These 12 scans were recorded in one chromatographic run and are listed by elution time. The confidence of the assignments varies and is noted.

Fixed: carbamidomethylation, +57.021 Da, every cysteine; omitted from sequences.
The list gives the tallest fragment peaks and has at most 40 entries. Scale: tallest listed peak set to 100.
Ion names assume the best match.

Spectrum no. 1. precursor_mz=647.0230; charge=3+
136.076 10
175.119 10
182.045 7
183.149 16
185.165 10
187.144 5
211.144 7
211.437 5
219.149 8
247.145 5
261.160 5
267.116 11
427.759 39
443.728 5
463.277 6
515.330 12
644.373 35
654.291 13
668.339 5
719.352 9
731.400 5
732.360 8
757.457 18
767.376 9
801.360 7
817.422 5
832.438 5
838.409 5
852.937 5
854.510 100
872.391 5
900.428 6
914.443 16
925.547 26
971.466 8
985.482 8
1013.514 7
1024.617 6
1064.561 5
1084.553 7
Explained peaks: -
Peptide call: not identified

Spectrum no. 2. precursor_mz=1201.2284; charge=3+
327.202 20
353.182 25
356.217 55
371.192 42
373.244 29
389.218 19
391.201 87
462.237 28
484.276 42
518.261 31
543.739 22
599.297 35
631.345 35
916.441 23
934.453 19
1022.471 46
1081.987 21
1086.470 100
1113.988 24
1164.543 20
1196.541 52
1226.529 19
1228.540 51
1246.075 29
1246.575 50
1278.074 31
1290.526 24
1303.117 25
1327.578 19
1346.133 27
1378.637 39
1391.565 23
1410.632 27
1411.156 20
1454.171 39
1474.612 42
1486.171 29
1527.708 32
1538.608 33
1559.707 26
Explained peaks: -
Peptide call: no reliable match

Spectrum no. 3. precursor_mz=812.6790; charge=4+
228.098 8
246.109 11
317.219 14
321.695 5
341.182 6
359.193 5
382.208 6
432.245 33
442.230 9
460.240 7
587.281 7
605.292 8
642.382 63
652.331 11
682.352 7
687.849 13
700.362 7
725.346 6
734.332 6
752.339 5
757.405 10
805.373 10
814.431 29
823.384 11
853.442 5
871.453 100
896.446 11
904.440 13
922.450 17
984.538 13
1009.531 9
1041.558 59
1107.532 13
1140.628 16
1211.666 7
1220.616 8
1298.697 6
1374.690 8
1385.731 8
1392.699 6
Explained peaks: -
Peptide call: no reliable match

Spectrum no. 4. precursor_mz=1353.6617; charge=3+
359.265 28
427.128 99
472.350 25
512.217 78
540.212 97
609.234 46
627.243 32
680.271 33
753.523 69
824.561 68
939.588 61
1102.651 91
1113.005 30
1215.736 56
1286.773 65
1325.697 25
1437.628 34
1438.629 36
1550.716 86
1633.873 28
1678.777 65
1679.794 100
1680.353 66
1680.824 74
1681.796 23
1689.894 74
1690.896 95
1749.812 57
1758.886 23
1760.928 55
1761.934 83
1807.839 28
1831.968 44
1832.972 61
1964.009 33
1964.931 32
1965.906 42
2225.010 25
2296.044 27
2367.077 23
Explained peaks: -
Peptide call: unknown

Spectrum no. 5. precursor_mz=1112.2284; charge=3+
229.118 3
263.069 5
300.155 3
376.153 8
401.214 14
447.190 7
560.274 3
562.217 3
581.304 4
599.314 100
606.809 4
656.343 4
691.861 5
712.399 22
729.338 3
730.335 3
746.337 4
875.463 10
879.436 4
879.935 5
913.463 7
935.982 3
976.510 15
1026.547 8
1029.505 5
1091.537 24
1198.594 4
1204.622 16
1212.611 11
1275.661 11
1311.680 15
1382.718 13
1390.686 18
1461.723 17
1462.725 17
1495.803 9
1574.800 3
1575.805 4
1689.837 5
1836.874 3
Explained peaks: -
Peptide call: unassigned

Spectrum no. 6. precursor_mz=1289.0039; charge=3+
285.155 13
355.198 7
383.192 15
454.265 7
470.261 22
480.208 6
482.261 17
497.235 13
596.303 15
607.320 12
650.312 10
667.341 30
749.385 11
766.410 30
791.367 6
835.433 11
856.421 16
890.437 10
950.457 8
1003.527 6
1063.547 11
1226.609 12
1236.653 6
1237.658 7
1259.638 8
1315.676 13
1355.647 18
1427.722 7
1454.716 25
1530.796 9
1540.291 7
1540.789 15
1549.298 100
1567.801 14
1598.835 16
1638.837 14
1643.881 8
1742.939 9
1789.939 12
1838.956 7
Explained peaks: -
Peptide call: unassigned

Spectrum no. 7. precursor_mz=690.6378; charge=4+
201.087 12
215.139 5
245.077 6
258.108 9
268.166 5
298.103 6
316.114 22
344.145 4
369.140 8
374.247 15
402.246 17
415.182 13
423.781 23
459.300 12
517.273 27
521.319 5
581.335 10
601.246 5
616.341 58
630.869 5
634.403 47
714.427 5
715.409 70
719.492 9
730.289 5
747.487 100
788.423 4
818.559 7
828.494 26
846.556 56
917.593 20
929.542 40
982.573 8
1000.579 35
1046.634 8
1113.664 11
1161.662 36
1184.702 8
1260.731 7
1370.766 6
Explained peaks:
  215.14 a2
  616.34 b5
  715.41 y6
  828.49 y7
Peptide call: LEPYLLATAARNPHVADVLVEIAQR 0.60

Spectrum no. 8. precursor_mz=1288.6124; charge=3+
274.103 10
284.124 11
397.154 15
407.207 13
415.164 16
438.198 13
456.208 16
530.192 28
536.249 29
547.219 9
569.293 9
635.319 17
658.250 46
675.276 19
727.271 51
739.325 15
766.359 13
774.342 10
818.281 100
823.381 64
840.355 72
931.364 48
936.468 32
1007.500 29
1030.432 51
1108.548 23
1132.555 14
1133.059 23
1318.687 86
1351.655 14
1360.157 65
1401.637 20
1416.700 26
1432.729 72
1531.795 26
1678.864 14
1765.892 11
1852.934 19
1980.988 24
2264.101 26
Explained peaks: -
Peptide call: unassigned

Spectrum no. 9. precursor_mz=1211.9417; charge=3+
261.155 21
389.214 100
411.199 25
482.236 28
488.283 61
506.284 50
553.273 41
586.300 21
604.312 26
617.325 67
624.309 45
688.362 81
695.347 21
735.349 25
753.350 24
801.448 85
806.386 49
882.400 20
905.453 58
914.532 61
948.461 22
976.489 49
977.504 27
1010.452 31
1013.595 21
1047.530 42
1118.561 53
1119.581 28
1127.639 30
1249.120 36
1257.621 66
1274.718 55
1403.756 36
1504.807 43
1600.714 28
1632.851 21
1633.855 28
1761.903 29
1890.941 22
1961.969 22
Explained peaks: -
Peptide call: unidentified

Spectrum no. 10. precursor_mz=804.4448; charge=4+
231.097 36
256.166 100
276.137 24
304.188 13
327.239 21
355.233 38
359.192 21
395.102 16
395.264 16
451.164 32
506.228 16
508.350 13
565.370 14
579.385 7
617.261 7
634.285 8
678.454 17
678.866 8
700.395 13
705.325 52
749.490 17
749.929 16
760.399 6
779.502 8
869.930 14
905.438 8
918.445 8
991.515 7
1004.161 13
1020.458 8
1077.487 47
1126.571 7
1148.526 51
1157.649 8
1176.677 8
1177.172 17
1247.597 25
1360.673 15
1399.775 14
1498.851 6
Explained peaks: -
Peptide call: not identified

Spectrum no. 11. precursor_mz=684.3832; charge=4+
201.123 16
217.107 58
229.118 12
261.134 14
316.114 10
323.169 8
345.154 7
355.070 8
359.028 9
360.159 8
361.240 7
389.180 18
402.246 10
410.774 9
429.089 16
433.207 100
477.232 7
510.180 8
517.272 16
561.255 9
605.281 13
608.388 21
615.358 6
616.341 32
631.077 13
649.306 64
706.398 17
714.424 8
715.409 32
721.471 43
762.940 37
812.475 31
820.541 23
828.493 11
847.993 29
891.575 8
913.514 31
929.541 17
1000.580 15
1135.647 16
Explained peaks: -
Peptide call: no reliable match

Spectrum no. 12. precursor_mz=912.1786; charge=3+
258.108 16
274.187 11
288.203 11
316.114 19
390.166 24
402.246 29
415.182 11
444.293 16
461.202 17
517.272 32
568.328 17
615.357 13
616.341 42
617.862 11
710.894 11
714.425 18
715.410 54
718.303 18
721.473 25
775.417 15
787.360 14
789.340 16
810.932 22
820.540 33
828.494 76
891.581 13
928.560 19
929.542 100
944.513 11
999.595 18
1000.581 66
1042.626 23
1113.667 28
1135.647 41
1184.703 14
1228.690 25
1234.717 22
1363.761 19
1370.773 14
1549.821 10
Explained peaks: -
Peptide call: no reliable match

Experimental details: This one is from Cupriavidus necator H16. Recorded for this sample: strain: H16 (DSM 428); genome: GCA_000009285.2; material: whole cells; setting: chemostat steady state; medium: minimal medium, ammonium limitation (fructose carbon source); dilution rate: 0.25 per hour. The protease used was trypsin. Which instrument and fragmentation? Q Exactive HF and HCD.